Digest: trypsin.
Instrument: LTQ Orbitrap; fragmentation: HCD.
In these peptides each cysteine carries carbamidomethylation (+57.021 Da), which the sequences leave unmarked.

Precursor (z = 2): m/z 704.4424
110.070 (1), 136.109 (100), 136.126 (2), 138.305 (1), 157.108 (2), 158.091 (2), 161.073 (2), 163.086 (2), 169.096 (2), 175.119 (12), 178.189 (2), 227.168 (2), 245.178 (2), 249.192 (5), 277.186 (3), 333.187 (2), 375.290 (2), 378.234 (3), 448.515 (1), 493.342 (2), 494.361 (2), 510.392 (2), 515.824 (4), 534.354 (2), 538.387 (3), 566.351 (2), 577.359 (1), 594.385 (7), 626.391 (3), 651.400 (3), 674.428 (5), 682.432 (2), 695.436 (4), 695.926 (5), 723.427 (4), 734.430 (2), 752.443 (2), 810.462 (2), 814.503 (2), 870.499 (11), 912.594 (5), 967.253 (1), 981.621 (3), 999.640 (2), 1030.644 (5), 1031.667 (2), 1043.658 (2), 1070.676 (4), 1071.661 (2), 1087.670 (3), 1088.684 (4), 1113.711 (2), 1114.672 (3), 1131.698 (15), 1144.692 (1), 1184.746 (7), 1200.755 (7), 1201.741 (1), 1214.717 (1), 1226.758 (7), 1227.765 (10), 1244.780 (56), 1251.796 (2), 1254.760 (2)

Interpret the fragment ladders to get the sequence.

The precursor, m/z 704.4424 with charge state 2+, has neutral mass 1406.870 Da.

y ions, from the C-terminus, starting at water plus a proton (19.018):
y1 175.119: +156.101 = R
y3 333.187: +158.068 = tentatively A + S, or G + T, order unknown
y4 493.342: +160.155 = K(+32.06)
y5 594.385: +101.043 = T
y6 723.427: +129.042 = E
y7 870.499: +147.072 = F
y8 1030.644: +160.145 = K(+32.06)
y9 1131.698: +101.054 = T
y10 1244.780: +113.082 = L/I
Delta mass, final y ion to intact peptide (MH+): 163.10 = M with the terminal +32.06

Reading the b ions from the N-terminus, with a proton (1.007) as the start:
b(n) 277.186: +276.179 = unidentified residues
b(n) 378.234: +101.048 = T
b(n) 538.387: +160.153 = K(+32.06)
b(n) 814.503: +276.116 = tentatively E + F, order unknown

So far the sequence reads [Dimethyl:2H(4)]-MLTK[Dimethyl:2H(4)]FETK[Dimethyl:2H(4)](158.068 Da)R, with masses in place of the unread parts. I and L are not distinguished.

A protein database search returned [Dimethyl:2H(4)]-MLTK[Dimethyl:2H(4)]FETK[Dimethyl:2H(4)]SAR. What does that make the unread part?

158.068: SA, 158.069 by calculation
Total: 1406.871 Da calculated, 1406.870 Da from the precursor.

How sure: 0.90
Labelled peaks: 136.109 a1, 157.108 y1-H2O, 158.091 y1-NH3, 175.119 y1, 249.192 a2, 277.186 b2, 333.187 y3, 375.290 internal LTK[Dimethyl:2H(4)], 378.234 b3, 493.342 y4, 510.392 a4, 515.824 y8²⁺, 538.387 b4, 566.351 y9²⁺, 577.359 y5-NH3, 594.385 y5, 695.436 precursor-H2O²⁺, 695.926 precursor-NH3²⁺, 723.427 y6, 814.503 b6, 870.499 y7, 1030.644 y8, 1114.672 y9-NH3, 1131.698 y9, 1226.758 y10-H2O, 1227.765 y10-NH3, 1244.780 y10